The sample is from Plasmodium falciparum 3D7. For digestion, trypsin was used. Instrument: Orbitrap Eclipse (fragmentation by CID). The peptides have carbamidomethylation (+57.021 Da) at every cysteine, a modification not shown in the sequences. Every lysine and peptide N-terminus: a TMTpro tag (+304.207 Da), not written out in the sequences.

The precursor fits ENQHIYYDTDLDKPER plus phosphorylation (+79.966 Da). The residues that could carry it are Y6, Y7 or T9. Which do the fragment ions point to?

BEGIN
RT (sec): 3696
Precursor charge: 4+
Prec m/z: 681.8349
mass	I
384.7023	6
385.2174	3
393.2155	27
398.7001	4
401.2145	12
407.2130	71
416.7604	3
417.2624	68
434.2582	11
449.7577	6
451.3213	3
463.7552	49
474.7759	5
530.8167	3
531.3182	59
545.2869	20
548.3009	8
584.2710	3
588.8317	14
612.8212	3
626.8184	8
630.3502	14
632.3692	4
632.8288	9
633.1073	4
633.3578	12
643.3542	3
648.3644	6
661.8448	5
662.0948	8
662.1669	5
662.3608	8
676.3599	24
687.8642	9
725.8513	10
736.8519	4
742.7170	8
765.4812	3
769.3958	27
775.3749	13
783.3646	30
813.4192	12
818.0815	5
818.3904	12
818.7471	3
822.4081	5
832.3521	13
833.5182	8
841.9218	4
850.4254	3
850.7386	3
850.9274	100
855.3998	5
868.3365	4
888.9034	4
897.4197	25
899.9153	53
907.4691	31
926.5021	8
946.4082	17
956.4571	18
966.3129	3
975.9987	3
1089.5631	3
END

The evidence from b7(2+) at 626.8184 and y9(2+) at 736.8519 fits T9 and not Y7. For b6(2+) at 545.2869, b7(2+) at 626.8184 and y10(2+) at 818.3904, T9 gives a match and placement on Y6 gives none. The answer is T9, corresponding to ENQHIYYDT(ph)DLDKPER.

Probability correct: 99%
Matched peaks: {"y3": 401.2145, "y4": 833.5182, "y4(2+)": 417.2624, "y5(2+)": 474.7759, "y6(2+)": 531.3182, "y7(2+)": 588.8317, "y9(2+)": 736.8519, "y10(2+)": 818.3904, "y11(2+)": 899.9153, "y12(2+)": 956.4571, "b1": 434.2582, "b2": 548.3009, "b3": 676.3599, "b4": 813.4192, "b4(2+)": 407.2130, "b5": 926.5021, "b5(2+)": 463.7552, "b6": 1089.5631, "b6(2+)": 545.2869, "b7(2+)": 626.8184, "b10(2+)": 832.3521, "b11(2+)": 888.9034, "b12(2+)": 946.4082, "b13(3+)": 775.3749, "b15(3+)": 850.7386, "y8-H3PO4(2+)": 630.3502, "y9-H3PO4(2+)": 687.8642, "y10-H3PO4(2+)": 769.3958, "y11-H3PO4(2+)": 850.9274, "y12-H3PO4(2+)": 907.4691, "y13-H3PO4(2+)": 975.9987, "b4-NH3(2+)": 398.7001, "b9-H3PO4(2+)": 725.8513, "b10-H3PO4(2+)": 783.3646, "b12-H3PO4(2+)": 897.4197, "a3": 648.3644}